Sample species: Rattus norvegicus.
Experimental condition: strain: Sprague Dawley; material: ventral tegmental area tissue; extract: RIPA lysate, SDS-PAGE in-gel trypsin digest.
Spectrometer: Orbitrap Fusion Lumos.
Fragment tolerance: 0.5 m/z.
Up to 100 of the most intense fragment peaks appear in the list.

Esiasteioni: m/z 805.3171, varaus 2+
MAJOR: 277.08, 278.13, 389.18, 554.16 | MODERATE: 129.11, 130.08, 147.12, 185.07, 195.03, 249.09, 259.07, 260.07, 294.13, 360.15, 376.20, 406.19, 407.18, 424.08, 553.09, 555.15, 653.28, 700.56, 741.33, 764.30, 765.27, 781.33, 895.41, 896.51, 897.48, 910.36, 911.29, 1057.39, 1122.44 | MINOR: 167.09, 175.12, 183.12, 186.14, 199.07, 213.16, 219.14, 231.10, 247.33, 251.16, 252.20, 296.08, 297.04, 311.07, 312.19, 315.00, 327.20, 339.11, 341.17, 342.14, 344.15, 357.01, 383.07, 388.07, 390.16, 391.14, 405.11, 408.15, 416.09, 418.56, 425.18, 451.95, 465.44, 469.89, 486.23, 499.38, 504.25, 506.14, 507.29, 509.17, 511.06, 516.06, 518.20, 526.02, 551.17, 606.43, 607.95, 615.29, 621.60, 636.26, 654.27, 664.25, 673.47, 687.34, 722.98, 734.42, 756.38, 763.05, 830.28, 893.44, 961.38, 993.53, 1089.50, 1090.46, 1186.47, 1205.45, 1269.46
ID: M[+15.9949]EM[+15.9949]EM[+15.9949]EQVFEMK - 0.99
Modified residues: oxidation on M1, oxidation on M3 and oxidation on M5 | Formula: C65H104N14O25S4 | Theoretical neutral mass: 1608.6180 Da | Precursor mass error: +1.0 ppm | Protein's organism: Rattus norvegicus | Measured neutral mass: 1608.620 Da | Order not shown by the fragments: M1-E2
Peak identities:
- 278.13: y2
- 277.08: b2
- 554.16: y4
- 389.18: y3-H2O
- 249.09: a2
- 147.12: y1
- 407.18: y3
- 129.11: y1-H2O
- 653.28: y5
- 424.08: b3
- 259.07: b2-H2O
- 910.36: y7
- 764.30: y6-NH3
- 553.09: b4
- 555.15: y4 M+1
- 781.33: y6
- 1057.39: y8
- 408.15: y3 M+1
- 636.26: y5-NH3
- 1186.47: y9
- 425.18: b3 M+1
- 654.27: y5 M+1